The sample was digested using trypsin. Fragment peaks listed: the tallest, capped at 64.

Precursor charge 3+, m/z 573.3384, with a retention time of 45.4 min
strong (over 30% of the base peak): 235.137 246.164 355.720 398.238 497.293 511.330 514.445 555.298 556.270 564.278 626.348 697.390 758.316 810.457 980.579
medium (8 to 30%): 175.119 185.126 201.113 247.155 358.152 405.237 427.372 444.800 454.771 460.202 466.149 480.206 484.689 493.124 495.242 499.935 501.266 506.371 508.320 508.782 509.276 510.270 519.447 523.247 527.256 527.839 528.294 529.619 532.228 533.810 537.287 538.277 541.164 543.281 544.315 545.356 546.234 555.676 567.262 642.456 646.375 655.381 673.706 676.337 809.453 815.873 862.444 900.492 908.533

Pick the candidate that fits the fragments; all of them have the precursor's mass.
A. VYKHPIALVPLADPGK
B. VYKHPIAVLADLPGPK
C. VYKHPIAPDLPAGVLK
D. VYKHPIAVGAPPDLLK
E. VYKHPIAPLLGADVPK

Answer B: VYKHPIAVLADLPGPK. The matched b and y ions number 5 for A, 11 for B, 4 for C, 7 for D and 4 for E.

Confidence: high
Marked peaks: 697.390 (y_7) | 810.457 (y_8) | 398.238 (y_4) | 626.348 (y_6) | 511.330 (y_5) | 980.579 (y_10) | 528.294 (b_4) | 454.771 (b_8++) | 809.453 (b_7) | 405.237 (b_7++) | 655.381 (y_13-H2O++) | 908.533 (b_8)